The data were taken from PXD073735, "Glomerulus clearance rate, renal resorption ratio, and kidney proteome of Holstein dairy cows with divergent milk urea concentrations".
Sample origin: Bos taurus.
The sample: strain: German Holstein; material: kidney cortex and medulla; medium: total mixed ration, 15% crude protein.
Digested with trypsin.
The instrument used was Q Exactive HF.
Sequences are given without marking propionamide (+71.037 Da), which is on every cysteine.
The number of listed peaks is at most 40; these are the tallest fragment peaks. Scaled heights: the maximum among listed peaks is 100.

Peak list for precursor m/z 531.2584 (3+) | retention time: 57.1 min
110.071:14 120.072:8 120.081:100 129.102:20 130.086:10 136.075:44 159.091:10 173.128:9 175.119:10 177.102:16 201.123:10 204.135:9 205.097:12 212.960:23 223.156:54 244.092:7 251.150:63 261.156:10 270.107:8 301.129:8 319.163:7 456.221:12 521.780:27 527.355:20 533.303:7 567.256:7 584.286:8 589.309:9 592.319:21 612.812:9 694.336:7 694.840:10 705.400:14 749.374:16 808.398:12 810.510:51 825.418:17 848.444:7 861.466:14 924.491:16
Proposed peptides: {"FGYGGWVQLQHN[Deamidated]GK": "99%"}
Elemental formula: C74H102N20O20
Calculated monoisotopic mass: 1590.7579 Da
Explained intensity: 47%
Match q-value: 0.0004
From protein: 2-amino-3-carboxymuconate-6-semialdehyde decarboxylase (ACMSD, Q0II68)
Protein positions: 21-34
Ion assignments:
ion	m/z
y2	204.14
y3	319.16
y4	456.22
y5	584.29
y7	825.42
y8	924.49
y11^2	612.81
y12^2	694.34
b2	205.10
y1-H2O	129.10
y1-NH3	130.09
y5-NH3	567.26
y7-NH3	808.40
a2	177.10
int. GGW	301.13
Imm-H	110.07
Imm-F	120.08
Imm-Y	136.08
Imm-W	159.09
y12^2 isotope	694.84